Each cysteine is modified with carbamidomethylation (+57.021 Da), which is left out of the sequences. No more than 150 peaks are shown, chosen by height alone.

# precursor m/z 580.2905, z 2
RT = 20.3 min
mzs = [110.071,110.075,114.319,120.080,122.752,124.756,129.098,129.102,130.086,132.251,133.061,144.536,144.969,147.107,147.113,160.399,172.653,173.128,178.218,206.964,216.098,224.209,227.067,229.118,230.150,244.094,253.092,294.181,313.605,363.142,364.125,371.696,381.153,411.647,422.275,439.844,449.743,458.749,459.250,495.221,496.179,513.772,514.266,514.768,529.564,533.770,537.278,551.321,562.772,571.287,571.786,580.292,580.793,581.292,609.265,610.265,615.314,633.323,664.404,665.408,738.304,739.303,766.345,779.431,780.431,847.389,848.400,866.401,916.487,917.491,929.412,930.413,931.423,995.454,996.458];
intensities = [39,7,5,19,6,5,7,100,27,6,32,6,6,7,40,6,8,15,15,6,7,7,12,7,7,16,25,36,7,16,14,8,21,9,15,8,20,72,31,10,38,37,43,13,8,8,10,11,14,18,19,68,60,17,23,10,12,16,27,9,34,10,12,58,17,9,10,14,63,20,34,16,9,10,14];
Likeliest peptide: DQHDIEKFK
Assignment confidence: 0.99
Molecular formula: C51H78N14O17 | Error: -0.4 ppm | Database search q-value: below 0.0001 | Source protein: Dihydroxy-acid dehydratase (ilvD, A5FEX8) | Neutral mass: 1158.566 Da | Order not shown by the fragments: D1-Q2
Annotation: {"129.102": "y1-H2O", "458.749": "y7 2+", "580.292": "p 2+", "916.487": "y7", "580.793": "p 2+ isotope", "779.431": "y6", "514.266": "y8-NH3 2+", "147.113": "y1", "110.071": "immonium H", "496.179": "b4", "513.772": "y8-H2O 2+", "294.181": "y2", "738.304": "b6", "459.250": "y7 2+ isotope", "664.404": "y5", "130.086": "y1-NH3", "253.092": "internal-HD", "609.265": "b5", "381.153": "b3", "449.743": "y7-H2O 2+", "917.491": "y7 isotope", "571.786": "p-H2O 2+ isotope", "120.080": "immonium F", "571.287": "p-H2O 2+", "780.431": "y6 isotope", "581.292": "p 2+ 2nd isotope", "244.094": "b2", "363.142": "b3-H2O", "422.275": "y3", "364.125": "b3-NH3", "866.401": "b7", "514.768": "y8-NH3 2+ isotope", "227.067": "b2-NH3", "551.321": "y4", "610.265": "b5 isotope", "495.221": "internal-HDIE", "995.454": "b8-H2O", "848.400": "b7-H2O", "739.303": "b6 isotope", "665.408": "y5 isotope", "229.118": "internal-DI", "216.098": "a2"}

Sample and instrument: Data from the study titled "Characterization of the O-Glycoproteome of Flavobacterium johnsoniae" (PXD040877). Species of origin: Flavobacterium johnsoniae UW101. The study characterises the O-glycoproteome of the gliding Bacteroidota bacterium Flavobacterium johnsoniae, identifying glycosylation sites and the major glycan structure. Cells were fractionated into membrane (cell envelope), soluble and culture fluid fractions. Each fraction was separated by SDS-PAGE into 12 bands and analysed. Conditions of this sample: strain: UW101; extract: SDS-PAGE gel bands, trypsin digest. Digested with trypsin. The peptides were measured on Orbitrap Fusion Lumos.